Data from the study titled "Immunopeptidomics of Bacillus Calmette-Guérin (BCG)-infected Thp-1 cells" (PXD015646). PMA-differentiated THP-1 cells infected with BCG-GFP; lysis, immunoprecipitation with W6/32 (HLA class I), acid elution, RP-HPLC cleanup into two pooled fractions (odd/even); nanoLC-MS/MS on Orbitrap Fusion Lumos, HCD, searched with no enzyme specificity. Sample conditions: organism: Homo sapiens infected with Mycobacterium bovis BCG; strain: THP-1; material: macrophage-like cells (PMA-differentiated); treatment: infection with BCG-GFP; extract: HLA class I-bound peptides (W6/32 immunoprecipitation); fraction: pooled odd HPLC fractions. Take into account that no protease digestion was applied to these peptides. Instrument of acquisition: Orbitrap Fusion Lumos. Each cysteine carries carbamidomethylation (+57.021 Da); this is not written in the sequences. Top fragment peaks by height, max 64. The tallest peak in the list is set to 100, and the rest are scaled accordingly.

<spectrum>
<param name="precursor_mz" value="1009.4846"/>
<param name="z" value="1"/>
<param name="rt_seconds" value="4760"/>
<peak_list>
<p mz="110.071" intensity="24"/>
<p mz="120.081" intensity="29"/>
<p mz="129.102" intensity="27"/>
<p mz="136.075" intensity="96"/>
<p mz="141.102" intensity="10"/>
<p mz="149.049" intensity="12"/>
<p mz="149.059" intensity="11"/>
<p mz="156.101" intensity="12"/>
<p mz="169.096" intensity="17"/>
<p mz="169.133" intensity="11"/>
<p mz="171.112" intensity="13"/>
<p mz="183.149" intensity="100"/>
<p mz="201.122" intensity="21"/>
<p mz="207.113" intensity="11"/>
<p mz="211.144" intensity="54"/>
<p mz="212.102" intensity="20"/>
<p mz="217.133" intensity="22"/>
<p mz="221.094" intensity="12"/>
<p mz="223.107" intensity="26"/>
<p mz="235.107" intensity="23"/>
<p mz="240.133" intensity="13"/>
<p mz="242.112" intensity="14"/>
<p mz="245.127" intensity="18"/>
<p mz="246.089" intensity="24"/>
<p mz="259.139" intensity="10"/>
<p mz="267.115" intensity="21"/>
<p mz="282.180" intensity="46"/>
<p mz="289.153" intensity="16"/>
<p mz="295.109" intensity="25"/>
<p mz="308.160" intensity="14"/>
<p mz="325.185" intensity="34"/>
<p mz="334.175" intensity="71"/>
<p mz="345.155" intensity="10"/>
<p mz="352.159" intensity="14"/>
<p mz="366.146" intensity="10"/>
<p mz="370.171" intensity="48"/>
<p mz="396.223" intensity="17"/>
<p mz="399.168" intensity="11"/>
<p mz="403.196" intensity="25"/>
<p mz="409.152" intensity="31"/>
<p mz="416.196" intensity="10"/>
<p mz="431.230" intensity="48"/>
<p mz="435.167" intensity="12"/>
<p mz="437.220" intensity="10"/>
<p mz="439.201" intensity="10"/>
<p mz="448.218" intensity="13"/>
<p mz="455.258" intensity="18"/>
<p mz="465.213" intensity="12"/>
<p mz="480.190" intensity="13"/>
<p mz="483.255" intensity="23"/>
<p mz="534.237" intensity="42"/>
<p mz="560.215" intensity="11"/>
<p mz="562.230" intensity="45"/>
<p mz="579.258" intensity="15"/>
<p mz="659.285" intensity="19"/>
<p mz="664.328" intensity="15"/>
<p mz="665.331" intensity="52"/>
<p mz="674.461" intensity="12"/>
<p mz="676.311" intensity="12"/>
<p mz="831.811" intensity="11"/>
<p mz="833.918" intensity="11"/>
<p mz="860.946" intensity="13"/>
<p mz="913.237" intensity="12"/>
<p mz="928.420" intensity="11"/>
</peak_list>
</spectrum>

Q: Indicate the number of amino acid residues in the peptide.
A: 9 residues long.

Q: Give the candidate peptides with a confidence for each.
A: VAYMNPIAM
Confidence in the match: 99%

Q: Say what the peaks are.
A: 136.075 -> imm(Y) | 171.112 -> b2 | 221.094 -> y2 | 282.180 -> int. PIA | 325.185 -> int. NPI | 334.175 -> b3 | 366.146 -> int. AYM | 396.223 -> int. NPIA | 409.152 -> int. YMN | 431.230 -> y4 | 437.220 -> a4 | 465.213 -> b4 | 480.190 -> int. AYMN | 562.230 -> b5-NH3 | 579.258 -> b5 | 659.285 -> b6-NH3 | 676.311 -> b6

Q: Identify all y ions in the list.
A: y2 and y4.

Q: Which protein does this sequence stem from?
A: Protein FAM133A (FAM133A, Q8N9E0, Homo sapiens), residues 8 to 16 (other genes whose proteins hold it: 1).